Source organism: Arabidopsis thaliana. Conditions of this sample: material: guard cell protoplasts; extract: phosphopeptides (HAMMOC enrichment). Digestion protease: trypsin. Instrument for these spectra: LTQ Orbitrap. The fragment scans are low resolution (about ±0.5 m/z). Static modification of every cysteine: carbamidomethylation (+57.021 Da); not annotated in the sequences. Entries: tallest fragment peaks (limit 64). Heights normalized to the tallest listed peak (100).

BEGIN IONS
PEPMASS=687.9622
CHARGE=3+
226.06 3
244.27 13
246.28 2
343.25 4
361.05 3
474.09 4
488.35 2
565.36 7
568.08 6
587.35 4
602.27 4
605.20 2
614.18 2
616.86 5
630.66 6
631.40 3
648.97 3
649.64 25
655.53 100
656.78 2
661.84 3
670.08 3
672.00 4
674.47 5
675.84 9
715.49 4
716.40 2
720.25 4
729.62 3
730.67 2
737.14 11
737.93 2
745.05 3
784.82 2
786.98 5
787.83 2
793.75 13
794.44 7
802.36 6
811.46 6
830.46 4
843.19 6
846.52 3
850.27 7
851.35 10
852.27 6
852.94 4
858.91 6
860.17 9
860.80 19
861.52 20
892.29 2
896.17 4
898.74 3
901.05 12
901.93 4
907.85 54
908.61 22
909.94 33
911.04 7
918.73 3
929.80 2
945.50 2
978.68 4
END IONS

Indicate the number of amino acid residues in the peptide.
Length: 17 residues.

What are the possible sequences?
KPVYNLDDS(+79.97)DDDDFVPK
Reliability: 99%
Alternative assignments: -

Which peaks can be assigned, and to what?
655.53: precursor-H3PO4³⁺
909.94: b15²⁺
244.27: y2
901.05: b15-H2O²⁺
851.35: b14-H2O²⁺
860.17: b14²⁺ or y14-H2O²⁺
565.36: b10-H3PO4²⁺
811.46: b14-H3PO4²⁺
616.86: y10²⁺
830.46: b7
715.49: b6
343.25: y3
602.27: b5
587.35: y5-H2O
488.35: b4
945.50: b8
716.40: b6 iso1

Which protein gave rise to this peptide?
CHD3-type chromatin-remodeling factor PICKLE (PKL, Q9S775), residues 15 to 31 (not unique: other genes encoding it, 4).

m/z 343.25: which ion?
The peak at m/z 343.25 is assigned to y3, which represents the last 3 residues (VPK), charge 1+.